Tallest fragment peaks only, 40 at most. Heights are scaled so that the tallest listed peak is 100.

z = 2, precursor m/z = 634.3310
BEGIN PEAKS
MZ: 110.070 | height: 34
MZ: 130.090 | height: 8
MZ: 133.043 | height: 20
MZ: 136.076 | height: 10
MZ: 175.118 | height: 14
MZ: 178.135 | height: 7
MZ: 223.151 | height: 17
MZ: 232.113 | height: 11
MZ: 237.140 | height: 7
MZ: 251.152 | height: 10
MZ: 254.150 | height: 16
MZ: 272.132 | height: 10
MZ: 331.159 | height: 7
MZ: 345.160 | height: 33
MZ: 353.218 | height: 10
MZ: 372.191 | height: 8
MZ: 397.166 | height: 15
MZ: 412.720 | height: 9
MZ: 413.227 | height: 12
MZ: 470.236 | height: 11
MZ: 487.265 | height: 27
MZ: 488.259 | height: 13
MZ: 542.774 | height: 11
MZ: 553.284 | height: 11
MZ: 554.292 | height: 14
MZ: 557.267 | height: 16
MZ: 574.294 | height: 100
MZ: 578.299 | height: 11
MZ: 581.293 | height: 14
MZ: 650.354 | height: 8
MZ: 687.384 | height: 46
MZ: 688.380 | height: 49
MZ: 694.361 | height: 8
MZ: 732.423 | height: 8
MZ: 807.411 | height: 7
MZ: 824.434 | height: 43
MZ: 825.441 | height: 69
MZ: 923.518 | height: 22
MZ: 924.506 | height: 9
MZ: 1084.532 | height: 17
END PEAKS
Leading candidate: LAC(+57.02)VHISPTNR - 99%
Calculated mass: 1266.6503 Da; Precursor error: -2.2 ppm; Cleavages seen: 6 of 10; Protein match: Sperm acrosome associated 1 (SPACA1, G1T4H1); Position in protein: 141-151; Measured neutral mass: 1266.647 Da
Matched peaks:
y1	175.118
y4	487.265
y5	574.294
y6	687.384
y7	824.434
y7^2	412.720
y8	923.518
b3	345.160
b5	581.293
b6	694.361
y2-NH3	272.132
y4-NH3	470.236
y5-NH3	557.267
y7-NH3	807.411
int HI	251.152
int C(+57.02)VH	397.166
imm(H)	110.070
imm(C(cam))	133.043

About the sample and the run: Sample from Oryctolagus cuniculus cuniculus. The peptides come from proteins digested with trypsin. Instrument of acquisition: TripleTOF 5600.